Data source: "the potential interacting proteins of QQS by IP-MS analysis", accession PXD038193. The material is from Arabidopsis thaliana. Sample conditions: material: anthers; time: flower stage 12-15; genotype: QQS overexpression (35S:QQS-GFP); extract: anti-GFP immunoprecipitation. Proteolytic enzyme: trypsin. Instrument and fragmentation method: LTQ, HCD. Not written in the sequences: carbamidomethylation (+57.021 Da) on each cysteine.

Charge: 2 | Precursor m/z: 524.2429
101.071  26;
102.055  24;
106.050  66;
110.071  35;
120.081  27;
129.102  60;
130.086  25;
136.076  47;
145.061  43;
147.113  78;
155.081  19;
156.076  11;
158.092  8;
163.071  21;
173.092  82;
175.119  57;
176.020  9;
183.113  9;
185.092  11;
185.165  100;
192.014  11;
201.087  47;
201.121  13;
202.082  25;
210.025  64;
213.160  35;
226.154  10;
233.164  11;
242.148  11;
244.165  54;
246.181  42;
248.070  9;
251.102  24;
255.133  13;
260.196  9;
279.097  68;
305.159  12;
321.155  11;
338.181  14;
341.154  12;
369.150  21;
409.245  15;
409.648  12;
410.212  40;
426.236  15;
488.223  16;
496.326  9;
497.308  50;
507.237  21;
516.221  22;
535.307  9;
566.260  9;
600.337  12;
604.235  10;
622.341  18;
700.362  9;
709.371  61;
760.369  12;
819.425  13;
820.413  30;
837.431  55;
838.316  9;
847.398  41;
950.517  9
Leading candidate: AESCENLPK (99%)
Mods: only the fixed ones
Formula: C42H70N12O17S
Error: +0.9 ppm
Bond coverage: 5 of 8
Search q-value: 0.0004
Precursor neutral mass: 1046.471 Da
Order taken from the database: A1-E2, E5-L7
Marked peaks:
101.071  26 n/a;
102.055  24 imm. E;
106.050  66 n/a;
110.071  35 n/a;
120.081  27 n/a;
129.102  60 y1-H2O;
130.086  25 y1-NH3;
136.076  47 n/a;
145.061  43 n/a;
147.113  78 y1;
155.081  19 n/a;
156.076  11 n/a;
158.092  8 n/a;
163.071  21 n/a;
173.092  82 a2;
175.119  57 n/a;
176.020  9 n/a;
183.113  9 n/a;
185.092  11 n/a;
185.165  100 n/a;
192.014  11 n/a;
201.087  47 b2;
201.121  13 n/a;
202.082  25 n/a;
210.025  64 n/a;
213.160  35 n/a;
226.154  10 y2-H2O;
233.164  11 n/a;
242.148  11 n/a;
244.165  54 y2;
246.181  42 n/a;
248.070  9 n/a;
251.102  24 n/a;
255.133  13 n/a;
260.196  9 n/a;
279.097  68 n/a;
305.159  12 n/a;
321.155  11 n/a;
338.181  14 n/a;
341.154  12 n/a;
369.150  21 n/a;
409.245  15 n/a;
409.648  12 n/a;
410.212  40 n/a;
426.236  15 n/a;
488.223  16 n/a;
496.326  9 n/a;
497.308  50 n/a;
507.237  21 n/a;
516.221  22 n/a;
535.307  9 n/a;
566.260  9 n/a;
600.337  12 y5;
604.235  10 n/a;
622.341  18 n/a;
700.362  9 n/a;
709.371  61 n/a;
760.369  12 y6;
819.425  13 n/a;
820.413  30 n/a;
837.431  55 n/a;
838.316  9 n/a;
847.398  41 y7;
950.517  9 n/a